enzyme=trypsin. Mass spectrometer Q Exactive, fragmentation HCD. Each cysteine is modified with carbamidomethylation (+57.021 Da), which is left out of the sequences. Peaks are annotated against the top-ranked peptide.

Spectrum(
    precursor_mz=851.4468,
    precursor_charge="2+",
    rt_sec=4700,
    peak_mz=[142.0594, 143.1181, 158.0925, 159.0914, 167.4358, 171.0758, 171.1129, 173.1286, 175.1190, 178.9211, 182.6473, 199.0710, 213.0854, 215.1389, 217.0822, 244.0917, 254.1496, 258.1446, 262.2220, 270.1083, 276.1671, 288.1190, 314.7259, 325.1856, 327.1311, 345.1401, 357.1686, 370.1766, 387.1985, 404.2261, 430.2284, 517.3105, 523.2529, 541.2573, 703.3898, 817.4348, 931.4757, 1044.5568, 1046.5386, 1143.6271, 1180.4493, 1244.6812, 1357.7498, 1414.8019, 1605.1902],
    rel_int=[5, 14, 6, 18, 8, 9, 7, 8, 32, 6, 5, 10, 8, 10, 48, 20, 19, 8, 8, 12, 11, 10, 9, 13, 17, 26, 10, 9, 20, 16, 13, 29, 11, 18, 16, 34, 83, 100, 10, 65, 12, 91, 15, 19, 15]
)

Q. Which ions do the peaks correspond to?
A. 143.12: int GL-28, 158.09: y1-17, 159.09: immonium W, 171.11: int GL, 175.12: y1, 199.07: b2-18, 215.14: int LT, 217.08: b2, 244.09: int DAG, 270.11: b3-18, 276.17: y2, 288.12: b3, 327.13: b4-18, 345.14: b4, 387.20: y3-17, 404.23: y3, 517.31: y4, 541.26: b6-18, 703.39: y5, 817.43: y6, 931.48: y7, 1044.56: y8, 1143.63: y9, 1244.68: y10, 1357.75: y11

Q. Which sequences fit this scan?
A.
- TDAGLTVLNNWLQTR (99%)

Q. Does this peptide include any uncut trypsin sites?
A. Zero missed sites.